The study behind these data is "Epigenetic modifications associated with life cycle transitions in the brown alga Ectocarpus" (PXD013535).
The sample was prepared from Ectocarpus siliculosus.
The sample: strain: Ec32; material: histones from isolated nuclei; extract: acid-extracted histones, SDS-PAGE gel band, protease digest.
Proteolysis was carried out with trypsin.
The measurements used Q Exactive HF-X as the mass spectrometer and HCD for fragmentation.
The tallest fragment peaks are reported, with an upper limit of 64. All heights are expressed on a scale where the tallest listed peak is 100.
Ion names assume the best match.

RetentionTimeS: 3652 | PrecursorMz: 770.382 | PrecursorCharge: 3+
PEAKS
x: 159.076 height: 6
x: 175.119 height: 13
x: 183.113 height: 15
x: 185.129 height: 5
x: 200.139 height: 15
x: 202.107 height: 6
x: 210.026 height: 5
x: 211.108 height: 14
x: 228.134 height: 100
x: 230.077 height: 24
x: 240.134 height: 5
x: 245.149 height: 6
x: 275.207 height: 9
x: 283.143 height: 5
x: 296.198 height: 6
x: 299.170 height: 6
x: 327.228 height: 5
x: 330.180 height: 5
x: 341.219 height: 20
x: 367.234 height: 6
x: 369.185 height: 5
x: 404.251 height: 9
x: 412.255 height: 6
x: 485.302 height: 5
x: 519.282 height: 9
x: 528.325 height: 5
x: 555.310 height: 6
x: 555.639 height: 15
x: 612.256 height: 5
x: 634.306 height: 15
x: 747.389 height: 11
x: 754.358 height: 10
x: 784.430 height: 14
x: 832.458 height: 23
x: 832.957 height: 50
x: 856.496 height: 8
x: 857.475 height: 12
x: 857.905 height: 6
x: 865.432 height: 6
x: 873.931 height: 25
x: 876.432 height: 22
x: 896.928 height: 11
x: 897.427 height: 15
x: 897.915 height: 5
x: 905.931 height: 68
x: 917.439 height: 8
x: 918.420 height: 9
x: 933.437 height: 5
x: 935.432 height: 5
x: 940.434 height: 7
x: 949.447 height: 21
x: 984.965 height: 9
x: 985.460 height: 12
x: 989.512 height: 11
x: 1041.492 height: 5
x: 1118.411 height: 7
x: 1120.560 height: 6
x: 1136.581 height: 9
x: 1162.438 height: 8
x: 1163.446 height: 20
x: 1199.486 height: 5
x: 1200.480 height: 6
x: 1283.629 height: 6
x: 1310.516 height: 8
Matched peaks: 159.076 AS internal, 185.129 IA internal, 200.139 a(2), 211.108 b(2)-NH3, 228.134 b(2), 275.207 y(2), 299.170 NIA internal, 341.219 b(3), 404.251 y(3), 412.255 b(4), 519.282 y(4), 634.306 y(5), 747.389 y(6), 873.931 y(16)-CH4SO^2, 876.432 y(7), 896.928 y(16)-H2O^2, 897.427 y(16)-H2O^2 M+1, 905.931 y(16)^2, 940.434 y(17)-H2O^2, 949.447 y(17)^2, 984.965 y(18)^2, 985.460 y(18)^2 M+1, 989.512 y(8), 1136.581 y(9), 1283.629 y(10)
Top hit: LNIASPGTGSQM[+15.9949]FIEIDDEKK
Estimated confidence: near certain
Chemical formula: C99H161N25O36S
Calculated mass: 2308.1257 Da
Protein's organism: Ectocarpus siliculosus
Neutral mass: 2308.124 Da